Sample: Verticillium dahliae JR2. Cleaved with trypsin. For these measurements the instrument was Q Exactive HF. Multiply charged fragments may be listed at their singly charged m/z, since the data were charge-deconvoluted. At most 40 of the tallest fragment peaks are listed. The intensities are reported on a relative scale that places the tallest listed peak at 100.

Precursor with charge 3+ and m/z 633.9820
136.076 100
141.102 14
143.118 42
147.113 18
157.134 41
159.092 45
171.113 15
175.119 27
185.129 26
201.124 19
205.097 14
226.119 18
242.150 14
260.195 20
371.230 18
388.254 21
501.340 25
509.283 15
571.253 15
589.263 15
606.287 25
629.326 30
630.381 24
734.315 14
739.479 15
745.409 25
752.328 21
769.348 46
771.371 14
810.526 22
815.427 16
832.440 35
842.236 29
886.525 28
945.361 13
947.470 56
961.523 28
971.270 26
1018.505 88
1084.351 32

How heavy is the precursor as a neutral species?
1898.924 Da. Working: subtract the proton mass 1.00728 from the m/z, then multiply by 3.

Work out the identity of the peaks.
ion	m/z
y1 +K	147.113
y2 +I	260.195
y3 +Q	388.254
y4 +L	501.340
y5 +E	630.381
y6 +D	745.409
y7 +S	832.440
y8 +D	947.470
y9 +A	1018.505
b2 +FG	205.097
b6	606.287
b7 +Y	769.348
y3-NH3	371.230
b6-NH3	589.263
b7-NH3	752.328
internal LA-CO	157.134
internal LA	185.129
internal VT	201.124
internal LQ	242.150
imm(Y)	136.076

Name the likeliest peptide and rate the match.
FGVTSNYLADSDELQIK
Probability: 99%

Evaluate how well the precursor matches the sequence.
The calculated m/z is 633.9827, so the error is -1.1 ppm.

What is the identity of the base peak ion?
Ion: imm(Y). m/z: 136.076. Corresponds to the immonium ion of tyrosine.

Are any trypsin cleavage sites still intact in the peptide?
Count: 0.

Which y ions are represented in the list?
y1, y2, y3, y4, y5, y6, y7, y8 and y9.